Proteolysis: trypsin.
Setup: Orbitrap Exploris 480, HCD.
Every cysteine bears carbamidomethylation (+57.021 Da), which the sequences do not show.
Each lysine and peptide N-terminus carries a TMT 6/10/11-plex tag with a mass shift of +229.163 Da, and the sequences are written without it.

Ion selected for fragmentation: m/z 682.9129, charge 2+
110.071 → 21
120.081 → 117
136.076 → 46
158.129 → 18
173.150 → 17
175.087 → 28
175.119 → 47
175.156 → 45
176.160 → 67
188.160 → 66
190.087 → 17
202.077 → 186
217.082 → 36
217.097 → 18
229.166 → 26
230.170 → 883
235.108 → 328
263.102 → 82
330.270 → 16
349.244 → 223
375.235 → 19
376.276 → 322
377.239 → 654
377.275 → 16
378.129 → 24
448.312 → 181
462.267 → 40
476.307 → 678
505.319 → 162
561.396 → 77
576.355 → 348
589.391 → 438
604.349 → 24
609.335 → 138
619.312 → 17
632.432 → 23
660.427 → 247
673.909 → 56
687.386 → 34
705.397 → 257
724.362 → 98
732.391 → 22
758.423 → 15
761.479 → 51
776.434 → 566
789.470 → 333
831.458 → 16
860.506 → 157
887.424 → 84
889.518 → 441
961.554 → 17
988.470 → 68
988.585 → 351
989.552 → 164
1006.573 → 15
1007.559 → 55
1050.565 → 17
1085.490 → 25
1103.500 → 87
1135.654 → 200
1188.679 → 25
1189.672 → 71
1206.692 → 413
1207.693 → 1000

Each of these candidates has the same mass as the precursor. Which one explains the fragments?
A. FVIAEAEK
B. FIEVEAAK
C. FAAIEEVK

A: FVIAEAEK.

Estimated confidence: 0.99
Interpreted peaks:
* 376.276 = y1
* 505.319 = y2
* 576.355 = y3
* 705.397 = y4
* 776.434 = y5
* 889.518 = y6
* 988.585 = y7
* 377.239 = b1
* 476.307 = b2
* 589.391 = b3
* 660.427 = b4
* 789.470 = b5
* 860.506 = b6
* 989.552 = b7
* 687.386 = y4-H2O
* 758.423 = y5-H2O
* 349.244 = a1
* 448.312 = a2
* 561.396 = a3
* 632.432 = a4
* 761.479 = a5
* 961.554 = a7
* 673.909 = p-H2O(2+)
* 120.081 = imm. F
* 230.170 = tag ion